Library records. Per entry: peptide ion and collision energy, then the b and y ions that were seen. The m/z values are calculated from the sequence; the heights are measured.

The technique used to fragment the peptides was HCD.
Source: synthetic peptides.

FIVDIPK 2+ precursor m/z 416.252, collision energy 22
684.429 11 [y6];
571.345 100 [y5];
475.255 2 [b4];
472.277 8 [y4];
360.228 2 [b3];
357.250 4 [y3];
342.718 2 [y6 2+];
261.160 29 [b2];
244.166 15 [y2];
147.113 3 [y1]

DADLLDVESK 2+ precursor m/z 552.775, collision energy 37
989.515 1 [y9];
918.478 17 [y8];
803.451 17 [y7];
690.367 51 [y6];
577.283 46 [y5];
462.256 31 [y4];
415.182 6 [b4];
363.187 27 [y3];
302.098 100 [b3];
234.145 55 [y2];
187.071 82 [b2];
147.113 12 [y1]

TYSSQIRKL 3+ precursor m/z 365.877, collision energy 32
831.505 50 [y7];
744.473 63 [y6];
657.441 67 [y5];
529.382 100 [y4];
416.256 16 [y7 2+];
372.740 31 [y6 2+];
329.224 9 [y5 2+];
265.118 7 [b2];
260.197 13 [y2];
132.102 26 [y1]

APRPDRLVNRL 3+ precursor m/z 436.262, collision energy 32
618.370 3 [y10 2+];
614.398 31 [y5];
569.844 2 [y9 2+];
537.278 79 [b5];
510.291 29 [b9 2+];
501.314 48 [y4];
491.793 82 [y8 2+];
453.269 9 [b8 2+];
443.267 2 [y7 2+];
422.251 7 [b4];
403.735 5 [b7 2+];
402.246 30 [y3];
385.753 100 [y6 2+];
347.193 38 [b6 2+];
325.198 10 [b3];
288.203 3 [y2];
251.161 2 [y4 2+];
169.097 4 [b2];
132.102 10 [y1]

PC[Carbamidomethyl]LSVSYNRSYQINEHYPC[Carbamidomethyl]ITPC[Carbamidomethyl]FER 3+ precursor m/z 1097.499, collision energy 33
1811.838 7 [b15];
1568.753 4 [b13];
1517.203 5 [y24 2+];
1479.651 5 [y11];
1460.661 6 [y23 2+];
1455.669 4 [b12];
1417.145 4 [y22 2+];
1342.592 20 [y10];
1327.610 4 [b11];
1179.529 100 [y9];
1082.476 5 [y8];
1056.484 13 [b17 2+];
974.952 22 [b16 2+];
922.445 7 [y7];
918.414 2 [y14 2+];
906.423 8 [b15 2+];
841.901 5 [b14 2+];
809.361 9 [y6];
740.329 4 [y11 2+];
728.338 7 [b12 2+];
708.313 11 [y5];
671.800 3 [y10 2+];
664.309 3 [b11 2+];
644.307 2 [b6];
590.268 4 [y9 2+];
539.261 3 [b9 2+];
371.175 10 [b3];
258.091 25 [b2];
175.119 10 [y1]

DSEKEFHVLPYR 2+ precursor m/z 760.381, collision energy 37
1188.652 11 [y9];
1060.557 80 [y8];
931.515 100 [y7];
873.374 10 [b7];
784.446 86 [y6];
647.388 54 [y5];
589.246 9 [b5];
548.319 59 [y4];
435.235 84 [y3];
175.119 54 [y1]

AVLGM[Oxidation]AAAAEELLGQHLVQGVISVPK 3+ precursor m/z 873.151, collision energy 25
1361.790 4 [y13];
1224.170 41 [y24 2+];
1176.710 5 [y11];
1167.628 100 [y23 2+];
1139.117 24 [y22 2+];
1094.593 2 [b22 2+];
1065.599 81 [y21 2+];
1039.651 3 [y10];
1038.051 5 [b21 2+];
1030.081 76 [y20 2+];
994.562 83 [y19 2+];
988.517 2 [b20 2+];
959.044 63 [y18 2+];
926.567 5 [y9];
923.525 23 [y17 2+];
895.977 3 [b18 2+];
859.004 16 [y16 2+];
846.443 4 [b17 2+];
827.499 5 [y8];
794.483 5 [y15 2+];
789.901 3 [b16 2+];
772.402 9 [b9];
737.941 4 [y14 2+];
701.365 11 [b8];
699.440 3 [y7];
681.399 23 [y13 2+];
652.888 2 [y12 2+];
630.328 17 [b7];
588.859 7 [y11 2+];
559.291 20 [b6];
543.350 6 [y5];
488.254 16 [b5];
430.266 6 [y4];
341.218 13 [b4];
284.197 22 [b3];
244.166 38 [y2];
171.113 56 [b2]

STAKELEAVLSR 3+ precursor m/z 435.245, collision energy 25
929.494 5 [b9];
916.510 8 [y8];
830.425 35 [b8];
787.467 5 [y7];
759.388 21 [b7];
674.383 9 [y6];
630.346 15 [b6];
608.848 5 [y11 2+];
558.325 32 [y10 2+];
545.341 46 [y5];
522.806 6 [y9 2+];
517.262 7 [b5];
474.303 40 [y4];
415.716 5 [b8 2+];
388.219 1 [b4];
380.198 5 [b7 2+];
375.235 100 [y3];
273.174 3 [y5 2+];
262.151 27 [y2];
237.655 8 [y4 2+];
189.087 15 [b2];
188.121 4 [y3 2+];
175.119 8 [y1]

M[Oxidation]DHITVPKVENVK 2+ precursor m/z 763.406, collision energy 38
1126.683 18 [y10];
1013.599 44 [y9];
912.551 16 [y8];
813.483 100 [y7];
716.430 5 [y6];
713.329 42 [b6];
632.375 7 [y11 2+];
614.260 24 [b5];
588.335 25 [y5];
513.213 30 [b4];
489.267 27 [y4];
456.779 2 [y8 2+];
400.129 88 [b3];
360.224 26 [y3];
263.070 7 [b2];
246.181 17 [y2];
147.113 22 [y1]

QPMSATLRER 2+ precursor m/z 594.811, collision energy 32
1060.557 5 [y9];
1014.504 21 [b9];
963.504 21 [y8];
885.461 3 [b8];
832.464 17 [y7];
745.432 9 [y6];
674.394 7 [y5];
573.347 3 [y4];
530.782 66 [y9 2+];
507.755 29 [b9 2+];
482.256 21 [y8 2+];
460.263 3 [y3];
443.234 16 [b8 2+];
416.735 5 [y7 2+];
373.219 4 [y6 2+];
357.159 7 [b3];
337.701 3 [y5 2+];
304.162 13 [y2];
226.119 9 [b2];
175.119 100 [y1]